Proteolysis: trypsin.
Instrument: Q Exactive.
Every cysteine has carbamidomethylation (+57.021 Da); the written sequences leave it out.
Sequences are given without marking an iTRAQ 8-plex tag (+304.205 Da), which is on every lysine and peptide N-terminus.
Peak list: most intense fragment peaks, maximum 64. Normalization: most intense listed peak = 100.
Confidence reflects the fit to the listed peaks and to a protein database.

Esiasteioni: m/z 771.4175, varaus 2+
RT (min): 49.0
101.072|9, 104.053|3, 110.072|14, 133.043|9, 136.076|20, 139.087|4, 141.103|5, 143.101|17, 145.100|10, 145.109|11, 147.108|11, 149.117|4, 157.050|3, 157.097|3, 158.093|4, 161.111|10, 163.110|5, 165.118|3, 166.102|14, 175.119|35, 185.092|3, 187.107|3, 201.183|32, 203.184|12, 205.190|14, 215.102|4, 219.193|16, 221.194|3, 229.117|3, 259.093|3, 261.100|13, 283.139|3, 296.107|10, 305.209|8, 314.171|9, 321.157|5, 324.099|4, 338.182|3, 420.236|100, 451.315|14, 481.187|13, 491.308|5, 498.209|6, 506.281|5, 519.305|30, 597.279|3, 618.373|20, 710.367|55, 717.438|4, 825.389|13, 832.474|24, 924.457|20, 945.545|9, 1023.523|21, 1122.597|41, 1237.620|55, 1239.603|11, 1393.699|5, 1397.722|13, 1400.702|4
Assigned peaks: 133.043: Imm-C(cam) | 136.076: Imm-Y | 158.093: y(1)-17 | 175.119: y(1) | 187.107: int. VD-28 | 215.102: int. VD | 229.117: int. DL | 296.107: int. CY-28 | 305.209: whole tag | 314.171: int. VVD | 321.157: y(2)-17 | 324.099: int. CY | 338.182: y(2) | 420.236: b(1) | 481.187: y(3)-17 | 491.308: a(2) | 498.209: y(3) | 519.305: b(2) | 597.279: y(4) | 618.373: b(3) | 710.367: y(5) | 717.438: b(4) | 825.389: y(6) | 832.474: b(5) | 924.457: y(7) | 945.545: b(6) | 1023.523: y(8) | 1122.597: y(9)
Sequences that fit: {"DVVVDLVCYR": 0.99}
Mods: only the fixed ones
Error: -1.4 ppm
Matched intensity: 59%
Bond coverage: 9 of 9
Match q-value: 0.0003
Order taken from the database: none